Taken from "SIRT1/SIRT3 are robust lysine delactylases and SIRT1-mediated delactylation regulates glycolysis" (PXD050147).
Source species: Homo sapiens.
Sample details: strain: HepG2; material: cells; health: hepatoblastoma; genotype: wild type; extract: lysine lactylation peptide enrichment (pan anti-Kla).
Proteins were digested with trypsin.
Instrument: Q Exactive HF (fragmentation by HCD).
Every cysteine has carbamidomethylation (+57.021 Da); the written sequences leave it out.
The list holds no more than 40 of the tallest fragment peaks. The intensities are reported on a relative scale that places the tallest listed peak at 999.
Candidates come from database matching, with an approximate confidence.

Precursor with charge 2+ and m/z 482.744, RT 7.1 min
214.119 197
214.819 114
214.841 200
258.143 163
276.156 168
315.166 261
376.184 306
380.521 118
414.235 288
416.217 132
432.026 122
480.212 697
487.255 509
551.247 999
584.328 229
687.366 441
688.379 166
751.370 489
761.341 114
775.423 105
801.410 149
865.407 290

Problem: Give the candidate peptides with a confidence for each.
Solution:
1) VNK(+72.02)AGM(+15.99)EK: very likely

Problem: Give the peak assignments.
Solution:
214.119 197 b2
214.819 114 unknown
214.841 200 unknown
258.143 163 y2-H2O
276.156 168 y2
315.166 261 int. NK(+72.02)
376.184 306 y6^2
380.521 118 unknown
414.235 288 b3
416.217 132 unknown
432.026 122 unknown
480.212 697 y4
487.255 509 unknown
551.247 999 y5
584.328 229 unknown
687.366 441 y6-CH4SO
688.379 166 unknown
751.370 489 y6
761.341 114 unknown
775.423 105 unknown
801.410 149 y7-CH4SO
865.407 290 y7